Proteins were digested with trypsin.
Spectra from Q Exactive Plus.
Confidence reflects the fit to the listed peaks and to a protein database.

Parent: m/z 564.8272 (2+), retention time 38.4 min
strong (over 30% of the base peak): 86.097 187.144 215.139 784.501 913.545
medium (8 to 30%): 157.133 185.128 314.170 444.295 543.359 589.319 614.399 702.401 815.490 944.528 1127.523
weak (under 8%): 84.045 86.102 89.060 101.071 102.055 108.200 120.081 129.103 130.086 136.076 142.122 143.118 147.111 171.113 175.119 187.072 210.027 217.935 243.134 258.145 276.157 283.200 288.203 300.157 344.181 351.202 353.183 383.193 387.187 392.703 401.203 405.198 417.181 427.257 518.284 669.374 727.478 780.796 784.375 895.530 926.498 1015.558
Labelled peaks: 84.045 E-H2O immonium, 86.097 L/I immonium, 102.055 E immonium, 129.103 y1-H2O, 130.086 y1-NH3, 147.111 y1, 157.133 a2, 185.128 b2, 258.145 y2-H2O, 276.157 y2, 314.170 b3, 387.187 y3-H2O, 405.198 y3, 427.257 b4, 518.284 y4, 589.319 y5, 702.401 y6, 815.490 y7, 944.528 y8, 1015.558 y9
Possible peptides:
#1 LAELLALEEK (0.99)
Modifications: none; Elemental formula: C51H89N11O17; Error: -3.5 ppm; Matched intensity: 26%; Cleavages seen: 9 of 9; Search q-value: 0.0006; Precursor neutral mass: 1127.640 Da